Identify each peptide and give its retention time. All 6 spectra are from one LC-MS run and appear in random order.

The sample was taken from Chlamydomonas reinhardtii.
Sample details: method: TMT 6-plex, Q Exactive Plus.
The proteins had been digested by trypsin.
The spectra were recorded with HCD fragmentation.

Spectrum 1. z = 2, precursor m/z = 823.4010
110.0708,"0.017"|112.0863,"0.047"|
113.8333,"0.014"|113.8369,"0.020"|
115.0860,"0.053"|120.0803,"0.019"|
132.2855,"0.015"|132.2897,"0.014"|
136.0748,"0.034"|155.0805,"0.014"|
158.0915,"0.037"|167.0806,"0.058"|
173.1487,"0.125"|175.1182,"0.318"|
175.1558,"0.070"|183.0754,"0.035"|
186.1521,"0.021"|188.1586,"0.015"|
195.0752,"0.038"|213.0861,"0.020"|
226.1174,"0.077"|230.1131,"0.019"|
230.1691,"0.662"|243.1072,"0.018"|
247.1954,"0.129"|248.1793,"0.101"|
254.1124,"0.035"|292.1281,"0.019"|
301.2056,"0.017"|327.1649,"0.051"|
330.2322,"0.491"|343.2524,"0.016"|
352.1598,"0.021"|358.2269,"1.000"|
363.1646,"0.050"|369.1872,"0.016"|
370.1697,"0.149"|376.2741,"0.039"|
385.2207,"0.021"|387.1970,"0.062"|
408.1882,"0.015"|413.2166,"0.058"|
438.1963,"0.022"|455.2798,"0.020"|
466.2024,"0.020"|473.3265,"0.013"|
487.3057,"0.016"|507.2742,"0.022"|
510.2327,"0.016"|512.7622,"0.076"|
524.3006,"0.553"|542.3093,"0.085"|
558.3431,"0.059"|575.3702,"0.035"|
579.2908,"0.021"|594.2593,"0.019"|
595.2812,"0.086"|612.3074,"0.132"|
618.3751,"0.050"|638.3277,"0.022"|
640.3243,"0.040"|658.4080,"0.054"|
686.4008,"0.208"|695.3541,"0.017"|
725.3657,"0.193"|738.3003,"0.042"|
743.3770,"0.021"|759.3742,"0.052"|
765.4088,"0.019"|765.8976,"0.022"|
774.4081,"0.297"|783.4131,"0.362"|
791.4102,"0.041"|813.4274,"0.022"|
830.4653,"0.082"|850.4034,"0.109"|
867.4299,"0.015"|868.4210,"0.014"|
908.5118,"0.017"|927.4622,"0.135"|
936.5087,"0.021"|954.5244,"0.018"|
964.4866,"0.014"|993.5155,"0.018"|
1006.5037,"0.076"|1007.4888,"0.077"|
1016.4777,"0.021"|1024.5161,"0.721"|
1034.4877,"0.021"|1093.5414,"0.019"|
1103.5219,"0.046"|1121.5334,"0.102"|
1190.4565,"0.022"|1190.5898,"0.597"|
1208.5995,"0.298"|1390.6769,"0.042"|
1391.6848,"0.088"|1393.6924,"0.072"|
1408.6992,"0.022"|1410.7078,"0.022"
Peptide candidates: {"(tmt)-QPS(ph)PPAFPQPDR": "confident, 99%"}
Marked peaks: b1 = 358.2269 | y9 = 1024.5161 | whole tag = 230.1691 | y11-H3PO4 = 1190.5898 | b3-H3PO4 = 524.3006 | a1 = 330.2322 | y1 = 175.1182 | parent-H3PO4^2 = 774.4081 | y3-NH3 = 370.1697 | y8 = 927.4622 | y5 = 612.3074 | y5-NH3 = 595.2812 | internal-PQ = 226.1174 | y9-NH3 = 1007.4888 | y9^2 = 512.7622 | y9-H2O = 1006.5037 | y3 = 387.1970 | internal-PPAF = 413.2166 | y6 = 759.3742 | imm. R-NH3 = 112.0863 | y1-NH3 = 158.0915 | internal-PQPD = 438.1963 | internal-PPAFPQ = 638.3277 | b7-H3PO4 = 936.5087 | b7 = 1034.4877 | b7-H2O = 1016.4777 | internal-PD = 213.0861 | b2 = 455.2798 | imm. F = 120.0803 | y10-H3PO4 = 1093.5414 | y3-H2O = 369.1872
Eluted at 158.7 min

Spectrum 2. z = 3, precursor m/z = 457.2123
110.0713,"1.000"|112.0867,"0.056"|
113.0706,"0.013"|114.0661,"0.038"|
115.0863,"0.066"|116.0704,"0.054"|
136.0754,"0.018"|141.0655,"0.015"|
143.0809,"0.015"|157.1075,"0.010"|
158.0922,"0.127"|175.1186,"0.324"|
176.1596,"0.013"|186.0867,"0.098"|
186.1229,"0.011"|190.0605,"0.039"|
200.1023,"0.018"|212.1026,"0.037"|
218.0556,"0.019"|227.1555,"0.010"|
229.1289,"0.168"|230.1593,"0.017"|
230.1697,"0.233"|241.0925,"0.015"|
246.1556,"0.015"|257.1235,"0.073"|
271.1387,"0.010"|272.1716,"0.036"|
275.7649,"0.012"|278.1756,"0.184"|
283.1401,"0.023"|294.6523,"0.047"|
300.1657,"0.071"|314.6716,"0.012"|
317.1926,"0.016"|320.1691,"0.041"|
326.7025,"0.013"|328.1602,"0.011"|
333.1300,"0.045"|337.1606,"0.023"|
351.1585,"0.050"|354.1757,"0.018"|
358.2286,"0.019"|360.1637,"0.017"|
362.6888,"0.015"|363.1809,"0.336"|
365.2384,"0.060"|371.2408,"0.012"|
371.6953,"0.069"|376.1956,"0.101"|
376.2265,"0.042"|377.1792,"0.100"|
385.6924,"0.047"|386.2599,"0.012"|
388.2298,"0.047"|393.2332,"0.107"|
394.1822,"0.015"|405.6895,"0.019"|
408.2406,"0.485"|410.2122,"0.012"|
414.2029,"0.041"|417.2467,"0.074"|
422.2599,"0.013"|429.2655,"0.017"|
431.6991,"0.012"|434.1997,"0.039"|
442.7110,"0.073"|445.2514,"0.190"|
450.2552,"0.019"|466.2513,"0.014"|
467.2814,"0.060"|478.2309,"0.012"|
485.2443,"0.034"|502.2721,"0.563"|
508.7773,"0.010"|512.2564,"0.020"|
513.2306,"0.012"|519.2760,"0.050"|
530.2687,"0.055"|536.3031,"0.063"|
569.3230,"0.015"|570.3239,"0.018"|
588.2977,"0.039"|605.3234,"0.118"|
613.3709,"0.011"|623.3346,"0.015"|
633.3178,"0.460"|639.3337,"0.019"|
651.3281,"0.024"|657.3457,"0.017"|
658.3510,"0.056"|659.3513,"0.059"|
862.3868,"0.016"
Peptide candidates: {"(tmt)-YGS(ph)NHGGAAAR": "confident, 99%"}
Marked peaks: imm. H = 110.0713 | y6 = 502.2721 | b4-H3PO4 = 633.3178 | y1 = 175.1186 | whole tag = 230.1697 | y5 = 445.2514 | y2-NH3 = 229.1289 | y1-NH3 = 158.0922 | b1 = 393.2332 | internal-GGA = 186.0867 | internal-GGAA = 257.1235 | b7-H3PO4^2 = 442.7110 | y3-NH3 = 300.1657 | internal-AA-CO = 115.0863 | a1 = 365.2384 | imm. R-NH3 = 112.0867 | b3-H3PO4 = 519.2760 | b5-H3PO4^2 = 385.6924 | y4 = 388.2298 | b6-H3PO4^2 = 414.2029 | y7^2 = 320.1691 | y6-NH3 = 485.2443 | y7 = 639.3337 | b2 = 450.2552 | imm. Y = 136.0754 | internal-GAA = 200.1023 | y3 = 317.1926 | y2 = 246.1556 | internal-AA = 143.0809 | a2 = 422.2599 | b8-H3PO4^2 = 478.2309 | y1-H2O = 157.1075 | internal-GAAA = 271.1387
Eluted at 55.8 min

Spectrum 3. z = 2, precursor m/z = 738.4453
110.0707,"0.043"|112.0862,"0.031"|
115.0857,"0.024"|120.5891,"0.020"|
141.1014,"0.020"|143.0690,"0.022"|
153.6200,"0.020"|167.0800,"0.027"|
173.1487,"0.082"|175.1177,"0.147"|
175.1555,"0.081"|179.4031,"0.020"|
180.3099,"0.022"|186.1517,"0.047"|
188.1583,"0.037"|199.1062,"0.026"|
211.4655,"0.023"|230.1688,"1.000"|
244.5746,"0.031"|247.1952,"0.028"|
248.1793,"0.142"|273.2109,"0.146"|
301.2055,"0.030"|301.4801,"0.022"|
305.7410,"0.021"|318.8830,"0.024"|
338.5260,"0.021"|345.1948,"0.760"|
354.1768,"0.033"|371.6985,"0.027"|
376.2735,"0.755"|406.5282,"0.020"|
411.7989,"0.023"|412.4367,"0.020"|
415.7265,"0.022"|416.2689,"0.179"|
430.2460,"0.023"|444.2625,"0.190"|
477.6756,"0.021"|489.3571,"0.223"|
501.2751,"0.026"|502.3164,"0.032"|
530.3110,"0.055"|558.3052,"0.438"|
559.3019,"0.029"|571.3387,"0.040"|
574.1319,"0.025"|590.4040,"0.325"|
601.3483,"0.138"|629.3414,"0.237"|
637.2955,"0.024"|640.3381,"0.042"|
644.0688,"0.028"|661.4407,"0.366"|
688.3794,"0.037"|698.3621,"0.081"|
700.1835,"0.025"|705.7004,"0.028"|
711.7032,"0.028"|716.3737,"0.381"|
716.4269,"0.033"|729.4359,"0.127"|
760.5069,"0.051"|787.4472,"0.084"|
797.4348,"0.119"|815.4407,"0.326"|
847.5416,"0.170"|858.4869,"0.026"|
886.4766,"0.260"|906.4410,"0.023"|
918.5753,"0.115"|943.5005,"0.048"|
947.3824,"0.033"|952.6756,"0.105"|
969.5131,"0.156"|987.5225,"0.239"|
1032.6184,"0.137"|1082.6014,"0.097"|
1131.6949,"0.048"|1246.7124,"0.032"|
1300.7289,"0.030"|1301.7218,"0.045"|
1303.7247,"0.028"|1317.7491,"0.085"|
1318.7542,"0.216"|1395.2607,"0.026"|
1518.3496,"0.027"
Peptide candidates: {"(tmt)-DVNASVATIK(tmt)": "confident, 99%"}
Marked peaks: whole tag = 230.1688 | b1 = 345.1948 | y1 = 376.2735 | b3 = 558.3052 | b5 = 716.3737 | y4 = 661.4407 | b6 = 815.4407 | y3 = 590.4040 | b7 = 886.4766 | b8 = 987.5225 | b4 = 629.3414 | y2 = 489.3571 | b2 = 444.2625 | a2 = 416.2689 | y6 = 847.5416 | b8-H2O = 969.5131 | a4 = 601.3483 | y8 = 1032.6184 | parent-H2O^2 = 729.4359 | b6-H2O = 797.4348 | y7 = 918.5753 | b9-H2O = 1082.6014 | a6 = 787.4472 | b5-H2O = 698.3621 | a3 = 530.3110 | y5 = 760.5069 | y9 = 1131.6949 | a5 = 688.3794 | a7 = 858.4869
Eluted at 151.4 min

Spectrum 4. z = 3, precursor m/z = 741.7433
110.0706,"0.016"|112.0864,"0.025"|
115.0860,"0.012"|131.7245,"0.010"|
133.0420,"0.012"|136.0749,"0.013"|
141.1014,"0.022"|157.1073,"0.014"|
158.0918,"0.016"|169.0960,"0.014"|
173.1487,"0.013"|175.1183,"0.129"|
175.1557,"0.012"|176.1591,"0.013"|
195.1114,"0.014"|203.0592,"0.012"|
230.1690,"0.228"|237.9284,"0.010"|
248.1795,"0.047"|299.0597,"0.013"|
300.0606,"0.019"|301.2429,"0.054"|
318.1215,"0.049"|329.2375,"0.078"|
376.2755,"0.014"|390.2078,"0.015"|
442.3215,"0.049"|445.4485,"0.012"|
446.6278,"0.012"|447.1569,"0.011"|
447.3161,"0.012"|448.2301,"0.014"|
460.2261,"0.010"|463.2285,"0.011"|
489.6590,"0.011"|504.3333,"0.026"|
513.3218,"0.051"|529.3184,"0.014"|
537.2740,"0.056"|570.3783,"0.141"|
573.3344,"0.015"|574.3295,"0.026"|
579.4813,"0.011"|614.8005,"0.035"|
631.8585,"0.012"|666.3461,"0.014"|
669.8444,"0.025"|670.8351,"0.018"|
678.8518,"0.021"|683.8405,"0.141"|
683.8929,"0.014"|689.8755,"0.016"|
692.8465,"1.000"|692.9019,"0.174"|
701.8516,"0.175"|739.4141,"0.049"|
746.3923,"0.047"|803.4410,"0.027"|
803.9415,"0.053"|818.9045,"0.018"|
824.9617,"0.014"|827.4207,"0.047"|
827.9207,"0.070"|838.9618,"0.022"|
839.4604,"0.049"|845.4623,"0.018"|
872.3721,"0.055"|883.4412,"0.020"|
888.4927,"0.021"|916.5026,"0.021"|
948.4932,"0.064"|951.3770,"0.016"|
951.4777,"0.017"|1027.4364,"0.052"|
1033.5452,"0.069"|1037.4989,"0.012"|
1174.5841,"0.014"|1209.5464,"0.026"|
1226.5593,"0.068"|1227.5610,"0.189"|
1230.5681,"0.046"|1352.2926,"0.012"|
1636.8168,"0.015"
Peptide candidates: {"(tmt)-VLQPPEREEAVQAVIC(cam)R": "confident, 99%"}
Marked peaks: whole tag = 230.1690 | b3 = 570.3783 | y1 = 175.1183 | b1 = 329.2375 | y14^2+i = 827.9207 | a1 = 301.2429 | y2-NH3 = 318.1215 | b11^2 = 739.4141 | b2 = 442.3215 | y14^2 = 827.4207 | y6 = 746.3923 | b12^2 = 803.4410 | imm. R-NH3 = 112.0864 | b13^2 = 838.9618 | y8 = 916.5026 | b14^2 = 888.4927 | y14-NH3^2 = 818.9045 | y7 = 845.4623 | b10^2 = 689.8755 | y1-NH3 = 158.0918 | y14-NH3 = 1636.8168 | y1-H2O = 157.1073 | y3 = 448.2301 | y10 = 1174.5841 | imm. C(cam) = 133.0420
Eluted at 179.6 min

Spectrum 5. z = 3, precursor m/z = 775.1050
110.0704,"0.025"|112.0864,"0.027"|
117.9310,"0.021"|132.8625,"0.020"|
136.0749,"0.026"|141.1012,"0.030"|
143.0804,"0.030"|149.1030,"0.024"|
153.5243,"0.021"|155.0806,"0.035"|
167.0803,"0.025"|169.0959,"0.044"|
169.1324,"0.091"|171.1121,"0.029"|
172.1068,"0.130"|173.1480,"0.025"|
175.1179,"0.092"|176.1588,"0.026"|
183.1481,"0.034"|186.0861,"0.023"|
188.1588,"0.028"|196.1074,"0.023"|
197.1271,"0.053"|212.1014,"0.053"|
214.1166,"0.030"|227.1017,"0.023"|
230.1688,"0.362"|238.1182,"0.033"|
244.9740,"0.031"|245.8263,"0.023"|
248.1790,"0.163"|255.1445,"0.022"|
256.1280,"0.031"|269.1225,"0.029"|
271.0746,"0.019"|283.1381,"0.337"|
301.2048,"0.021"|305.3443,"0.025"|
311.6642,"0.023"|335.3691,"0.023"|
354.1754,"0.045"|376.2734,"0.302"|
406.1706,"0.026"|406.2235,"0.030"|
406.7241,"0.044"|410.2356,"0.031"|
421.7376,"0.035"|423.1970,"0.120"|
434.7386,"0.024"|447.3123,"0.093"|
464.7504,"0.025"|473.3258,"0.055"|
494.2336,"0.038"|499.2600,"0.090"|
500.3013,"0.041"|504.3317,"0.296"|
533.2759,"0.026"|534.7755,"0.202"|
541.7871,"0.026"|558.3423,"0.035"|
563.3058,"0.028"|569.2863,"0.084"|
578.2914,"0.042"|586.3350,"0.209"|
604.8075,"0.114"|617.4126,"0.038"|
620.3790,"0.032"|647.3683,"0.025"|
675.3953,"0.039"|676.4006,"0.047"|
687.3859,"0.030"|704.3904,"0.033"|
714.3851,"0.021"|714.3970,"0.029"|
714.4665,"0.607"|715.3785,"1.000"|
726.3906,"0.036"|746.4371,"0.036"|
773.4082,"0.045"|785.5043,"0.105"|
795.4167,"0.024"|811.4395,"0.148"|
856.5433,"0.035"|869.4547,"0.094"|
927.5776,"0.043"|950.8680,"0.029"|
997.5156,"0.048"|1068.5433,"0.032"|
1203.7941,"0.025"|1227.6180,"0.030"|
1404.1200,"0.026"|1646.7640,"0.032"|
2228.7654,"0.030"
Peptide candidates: {"(tmt)-AEGVEPGQASAVAAAAPLGAK(tmt)": "confident, 99%"}
Marked peaks: b5 = 715.3785 | y5 = 714.4665 | whole tag = 230.1688 | internal-PGQ = 283.1381 | y1 = 376.2734 | y3 = 504.3317 | b4 = 586.3350 | y6 = 785.5043 | b7 = 869.4547 | y2 = 447.3123 | b8 = 997.5156 | internal-PGQA = 354.1754 | internal-AP = 169.0959 | y8 = 927.5776 | y4 = 617.4126 | a4 = 558.3423 | internal-PG = 155.0806 | y7 = 856.5433 | b9 = 1068.5433 | a5 = 687.3859 | internal-AAA = 214.1166 | internal-AP-CO = 141.1012 | internal-AA = 143.0804 | internal-AV = 171.1121 | internal-GQ = 186.0861 | internal-EP = 227.1017 | b1 = 301.2048
Eluted at 181.4 min

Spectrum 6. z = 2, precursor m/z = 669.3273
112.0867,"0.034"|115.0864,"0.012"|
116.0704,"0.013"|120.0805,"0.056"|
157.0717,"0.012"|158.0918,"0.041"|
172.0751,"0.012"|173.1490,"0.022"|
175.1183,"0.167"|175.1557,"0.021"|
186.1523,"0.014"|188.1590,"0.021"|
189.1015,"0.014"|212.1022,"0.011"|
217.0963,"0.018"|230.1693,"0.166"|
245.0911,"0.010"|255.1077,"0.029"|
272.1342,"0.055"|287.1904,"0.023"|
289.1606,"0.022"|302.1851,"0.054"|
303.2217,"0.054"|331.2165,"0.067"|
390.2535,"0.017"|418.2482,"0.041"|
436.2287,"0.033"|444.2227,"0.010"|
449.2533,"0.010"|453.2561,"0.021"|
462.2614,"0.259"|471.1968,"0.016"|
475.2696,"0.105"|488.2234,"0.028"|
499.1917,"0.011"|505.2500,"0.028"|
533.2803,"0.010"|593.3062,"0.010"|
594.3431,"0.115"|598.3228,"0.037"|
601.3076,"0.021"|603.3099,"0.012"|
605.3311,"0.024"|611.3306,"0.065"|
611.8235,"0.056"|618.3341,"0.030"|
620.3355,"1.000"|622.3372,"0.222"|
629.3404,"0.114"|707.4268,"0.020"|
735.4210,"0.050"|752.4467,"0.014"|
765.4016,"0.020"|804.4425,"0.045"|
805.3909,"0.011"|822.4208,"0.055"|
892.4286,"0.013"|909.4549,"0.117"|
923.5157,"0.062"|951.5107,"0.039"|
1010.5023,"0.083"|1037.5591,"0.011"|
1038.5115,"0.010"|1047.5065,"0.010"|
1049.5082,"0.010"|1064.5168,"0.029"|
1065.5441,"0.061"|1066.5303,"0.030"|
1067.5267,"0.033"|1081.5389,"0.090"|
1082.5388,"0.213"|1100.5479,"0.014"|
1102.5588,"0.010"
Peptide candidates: {"(tmt)-TSGFLS(ph)FNR": "confident, 99%"}
Marked peaks: parent-H3PO4^2 = 620.3355 | b4 = 622.3372 | y1 = 175.1183 | whole tag = 230.1693 | y8-H3PO4 = 909.4549 | a4 = 594.3431 | b3 = 475.2696 | b1 = 331.2165 | b8-H3PO4 = 1065.5441 | imm. F = 120.0805 | y2-NH3 = 272.1342 | y7-H3PO4 = 822.4208 | a1 = 303.2217 | b5 = 735.4210 | b6-H3PO4 = 804.4425 | y1-NH3 = 158.0918 | b2 = 418.2482 | b7-H3PO4 = 951.5107 | imm. R-NH3 = 112.0867 | y3 = 436.2287 | y5-H3PO4 = 618.3341 | y4-H3PO4 = 505.2500 | y2 = 289.1606 | a5 = 707.4268 | y6-H3PO4 = 765.4016 | a2 = 390.2535
Eluted at 193.4 min